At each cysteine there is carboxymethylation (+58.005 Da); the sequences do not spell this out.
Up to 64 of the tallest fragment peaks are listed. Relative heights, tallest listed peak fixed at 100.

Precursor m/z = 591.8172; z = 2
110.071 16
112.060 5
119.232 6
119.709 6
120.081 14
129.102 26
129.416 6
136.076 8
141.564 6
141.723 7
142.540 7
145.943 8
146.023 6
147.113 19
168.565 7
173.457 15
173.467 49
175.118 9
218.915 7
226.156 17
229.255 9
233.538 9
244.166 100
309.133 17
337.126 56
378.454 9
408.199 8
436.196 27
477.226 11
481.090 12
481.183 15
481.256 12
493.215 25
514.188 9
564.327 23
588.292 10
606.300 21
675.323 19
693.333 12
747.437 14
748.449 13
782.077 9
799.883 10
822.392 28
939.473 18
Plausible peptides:
* [+27.9949]-NGHVGISFVPK (0.85)
PTMs: formylation on the N-terminus | Molecular formula: C54H83N15O15 | Precursor mass error: +0.5 ppm | Share of listed intensity explained: 61% | Backbone bonds with an ion: 7 of 10 | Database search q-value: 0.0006 | From protein: Filamin-A (FLNA, P21333) | Protein positions: 2004-2014 | Organism: Homo sapiens
Fragment ions: y1 = 147.11, y2 = 244.17, y7 = 747.44, b3 = 337.13, b4 = 436.20, b5 = 493.22, b6 = 606.30, b7 = 693.33, b9 = 939.47, y1-H2O = 129.10, y2-H2O = 226.16, b6-H2O = 588.29, b7-H2O = 675.32, b8-H2O = 822.39, a3 = 309.13, a4 = 408.20, imm H = 110.07, imm F = 120.08

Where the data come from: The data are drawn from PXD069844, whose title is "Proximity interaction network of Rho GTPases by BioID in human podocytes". organism=Homo sapiens. Sample details: material: immortalized podocytes, streptavidin pulldown. The digest was prepared with trypsin. Which instrument? Orbitrap Fusion.